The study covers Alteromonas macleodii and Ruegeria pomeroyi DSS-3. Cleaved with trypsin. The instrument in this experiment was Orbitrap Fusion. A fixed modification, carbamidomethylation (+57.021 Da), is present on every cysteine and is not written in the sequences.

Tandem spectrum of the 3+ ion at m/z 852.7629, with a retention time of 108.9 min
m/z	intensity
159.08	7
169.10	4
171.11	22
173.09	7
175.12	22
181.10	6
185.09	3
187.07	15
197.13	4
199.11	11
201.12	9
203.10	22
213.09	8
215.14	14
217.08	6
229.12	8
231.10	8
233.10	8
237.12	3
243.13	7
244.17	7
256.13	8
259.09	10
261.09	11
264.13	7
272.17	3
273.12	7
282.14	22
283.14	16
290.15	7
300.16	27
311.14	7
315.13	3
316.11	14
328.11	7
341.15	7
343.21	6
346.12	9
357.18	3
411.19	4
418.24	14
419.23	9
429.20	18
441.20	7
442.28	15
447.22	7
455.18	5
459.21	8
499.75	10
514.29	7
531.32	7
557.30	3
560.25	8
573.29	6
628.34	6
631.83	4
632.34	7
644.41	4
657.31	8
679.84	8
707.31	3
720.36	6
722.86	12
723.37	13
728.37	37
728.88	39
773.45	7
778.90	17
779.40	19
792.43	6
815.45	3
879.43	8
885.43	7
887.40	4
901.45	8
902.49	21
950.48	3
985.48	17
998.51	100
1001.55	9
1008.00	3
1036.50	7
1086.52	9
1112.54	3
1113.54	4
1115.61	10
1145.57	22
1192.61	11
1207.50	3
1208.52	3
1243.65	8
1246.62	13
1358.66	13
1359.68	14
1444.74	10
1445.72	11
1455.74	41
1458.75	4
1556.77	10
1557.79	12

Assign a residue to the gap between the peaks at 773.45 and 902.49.
The step is 129.04; glutamate (E) has residue mass 129.04 and matches it.

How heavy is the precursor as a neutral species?
That works out to 2555.267 Da: (m/z − 1.00728) × 3.

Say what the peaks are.
175.12	y1 +R
290.15	y2 +D
418.24	y3 +K
531.32	y4 +I
644.41	y5 +L
773.45	y6 +E
902.49	y7 +E
1115.61	y9 +NV
1243.65	y10 +Q
679.84	y11^2 +D
1455.74	y12 +P
728.37	y12^2
778.90	y13^2 +T
950.48	y16^2 +TEI
1008.00	y17^2 +D
171.11	b2 +LG
300.16	b3 +E
429.20	b4 +E
657.31	b6 +LD
887.40	b8 +TE
273.12	y2-NH3
282.14	b3-H2O
411.19	b4-H2O
316.11	int GEE
328.11	int DTE-H2O
341.15	int PDQ
346.12	int DTE
459.21	int ELDT
728.88	y12^2 13C
779.40	y13^2 13C

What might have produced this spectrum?
LGEELDTEITPDQNVEELIKDR (confident, 99%)
Probably co-isolated: MEPTTFPSWADVAPR [z=2] - b2 261.09, y2 272.17, y3 343.21, y4 442.28, y5 557.30, y6 628.34, b6 707.31, y8 901.45, y9 998.51, y10 1145.57, y11 1246.62